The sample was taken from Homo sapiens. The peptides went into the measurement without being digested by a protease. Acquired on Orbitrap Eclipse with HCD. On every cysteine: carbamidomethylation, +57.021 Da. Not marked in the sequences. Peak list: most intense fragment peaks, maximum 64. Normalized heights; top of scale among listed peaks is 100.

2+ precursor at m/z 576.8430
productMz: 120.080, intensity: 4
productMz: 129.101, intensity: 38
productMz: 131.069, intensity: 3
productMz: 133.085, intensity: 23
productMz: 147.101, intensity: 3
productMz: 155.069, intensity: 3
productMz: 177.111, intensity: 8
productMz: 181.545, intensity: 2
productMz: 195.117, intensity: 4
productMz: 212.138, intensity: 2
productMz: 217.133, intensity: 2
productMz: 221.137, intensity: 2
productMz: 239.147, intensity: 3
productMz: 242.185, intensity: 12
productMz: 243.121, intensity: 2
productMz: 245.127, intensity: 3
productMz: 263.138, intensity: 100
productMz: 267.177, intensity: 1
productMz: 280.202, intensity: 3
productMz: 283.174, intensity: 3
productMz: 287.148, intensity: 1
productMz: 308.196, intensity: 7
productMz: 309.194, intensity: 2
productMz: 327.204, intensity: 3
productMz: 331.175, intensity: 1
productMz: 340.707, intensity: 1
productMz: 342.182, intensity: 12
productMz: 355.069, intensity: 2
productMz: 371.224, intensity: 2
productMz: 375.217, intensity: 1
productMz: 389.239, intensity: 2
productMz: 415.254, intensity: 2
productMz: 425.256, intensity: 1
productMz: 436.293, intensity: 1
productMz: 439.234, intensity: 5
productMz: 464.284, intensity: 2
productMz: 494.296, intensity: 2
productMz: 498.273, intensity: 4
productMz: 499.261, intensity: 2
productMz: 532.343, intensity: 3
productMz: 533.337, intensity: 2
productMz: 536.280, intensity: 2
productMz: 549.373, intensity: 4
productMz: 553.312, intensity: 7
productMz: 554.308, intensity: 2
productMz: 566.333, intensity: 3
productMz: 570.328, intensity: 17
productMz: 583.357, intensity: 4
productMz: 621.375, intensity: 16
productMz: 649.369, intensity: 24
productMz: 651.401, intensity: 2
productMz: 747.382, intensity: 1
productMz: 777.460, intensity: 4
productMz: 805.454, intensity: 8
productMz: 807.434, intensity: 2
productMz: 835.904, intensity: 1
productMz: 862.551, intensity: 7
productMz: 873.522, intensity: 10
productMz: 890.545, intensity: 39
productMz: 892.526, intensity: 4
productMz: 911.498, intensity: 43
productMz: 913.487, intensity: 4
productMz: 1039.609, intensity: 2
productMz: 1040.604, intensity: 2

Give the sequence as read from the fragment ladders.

The 2+ precursor at m/z 576.8430 corresponds to a neutral mass of 1151.671 Da.

Series: y; read from: C-terminus; start: water plus a proton (19.018):
y2 263.138: +244.120 = possibly F + P, or L/I + M (order not shown)
y ion 570.328: +307.190 = a stretch that the mass alone does not identify
y ion 911.498: +341.170 = a stretch that the mass alone does not identify
y ion 1039.609: +128.111 = K
Delta mass, final y ion to intact peptide (MH+): 113.07 = L/I

Series: b; read from: N-terminus; start: a proton (1.007):
b2 242.185: +241.178 = possibly K + L/I (order not shown)
b4 436.293: +194.108 = maybe P + P
b5 583.357: +147.064 = F
b7 777.460: +194.103 = maybe P + P
b8 890.545: +113.085 = L/I
Final b -> MH+ less water: 244.12 = possibly F + P, or L/I + M (order not shown)

Combined: LK<194.108>F<194.103>L<244.120>. These steps give only the mass of each gap. Leu and Ile weigh the same, so both are written L.

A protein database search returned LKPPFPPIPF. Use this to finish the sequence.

194.108 = PP (calculated 194.106)
194.103 = PP (calculated 194.106)
244.120 = PF (calculated 244.121)
Its calculated mass is 1151.674 Da, and the precursor gives 1151.671.

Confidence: very high, 99%
Marked peaks: y_2 at 263.138, y_5 at 570.328, y_8 at 911.498, y_9 at 1039.609, b_2 at 242.185, b_4 at 436.293, b_5 at 583.357, b_6 2+ at 340.707, b_7 at 777.460, b_7 2+ at 389.239, b_8 at 890.545, b_9 2+ at 494.296, y_2-H2O at 245.127, b_5-NH3 at 566.333, b_5-H2O 2+ at 283.174, b_8-NH3 at 873.522, a_8 at 862.551, internal PPI at 308.196, internal PPF at 342.182, internal PPFP at 439.234, internal PPFPP at 536.280, internal PPFPPI at 649.369, F immonium at 120.080, y_9 iso1 at 1040.604